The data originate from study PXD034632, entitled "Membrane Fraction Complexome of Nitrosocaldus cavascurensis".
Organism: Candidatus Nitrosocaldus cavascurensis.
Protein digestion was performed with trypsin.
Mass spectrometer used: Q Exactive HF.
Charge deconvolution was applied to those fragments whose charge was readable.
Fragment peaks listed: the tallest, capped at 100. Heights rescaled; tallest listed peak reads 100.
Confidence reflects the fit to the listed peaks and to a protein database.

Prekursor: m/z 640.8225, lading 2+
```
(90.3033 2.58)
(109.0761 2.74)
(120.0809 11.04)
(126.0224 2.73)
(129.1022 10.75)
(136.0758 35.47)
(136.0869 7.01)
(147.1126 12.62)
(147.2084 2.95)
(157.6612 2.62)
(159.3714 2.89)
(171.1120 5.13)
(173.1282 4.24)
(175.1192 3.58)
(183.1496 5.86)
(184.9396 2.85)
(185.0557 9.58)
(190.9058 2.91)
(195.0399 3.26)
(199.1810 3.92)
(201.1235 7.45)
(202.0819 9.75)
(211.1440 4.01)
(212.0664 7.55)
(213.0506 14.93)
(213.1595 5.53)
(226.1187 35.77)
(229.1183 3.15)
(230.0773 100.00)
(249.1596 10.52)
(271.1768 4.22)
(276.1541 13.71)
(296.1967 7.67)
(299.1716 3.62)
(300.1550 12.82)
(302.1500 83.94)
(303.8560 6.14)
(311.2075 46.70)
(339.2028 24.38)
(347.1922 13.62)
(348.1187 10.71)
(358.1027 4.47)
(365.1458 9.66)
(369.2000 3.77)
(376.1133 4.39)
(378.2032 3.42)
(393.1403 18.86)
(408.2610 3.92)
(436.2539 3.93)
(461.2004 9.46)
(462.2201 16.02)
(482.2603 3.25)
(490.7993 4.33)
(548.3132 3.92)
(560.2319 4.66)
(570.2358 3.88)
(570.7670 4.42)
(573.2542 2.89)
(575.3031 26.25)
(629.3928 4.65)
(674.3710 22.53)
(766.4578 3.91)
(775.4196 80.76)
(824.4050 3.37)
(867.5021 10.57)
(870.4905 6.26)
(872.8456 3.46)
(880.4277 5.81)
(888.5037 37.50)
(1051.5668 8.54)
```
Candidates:
1) DNYLTVIDAEK (confident, 99%)
Mods: none | Monoisotopic mass: 1279.6296 Da | Backbone bonds with an ion: 9 of 10 | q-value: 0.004 | From protein: YNCE-like beta-propeller domain-containing protein (NCAV_0415, A0A2K5APS5) | Residues: 381-391 | Precursor neutral mass: 1279.630 Da | Specificity: one end was not made by the enzyme | Stretches of unproven order: D1-N2
Peaks accounted for: {"147.1126": "y1", "276.1541": "y2", "347.1922": "y3", "462.2201": "y4", "575.3031": "y5", "674.3710": "y6", "775.4196": "y7", "888.5037": "y8", "1051.5668": "y9", "230.0773": "b2", "393.1403": "b3", "129.1022": "y1-H2O", "870.4905": "y8-H2O", "212.0664": "b2-H2O", "213.0506": "b2-NH3", "376.1133": "b3-NH3", "202.0819": "a2", "365.1458": "a3", "173.1282": "int(TV-CO)", "201.1235": "int(TV)", "213.1595": "int(VI)", "229.1183": "int(ID)", "300.1550": "int(IDA)", "378.2032": "int(YLT)", "136.0758": "imm Y"}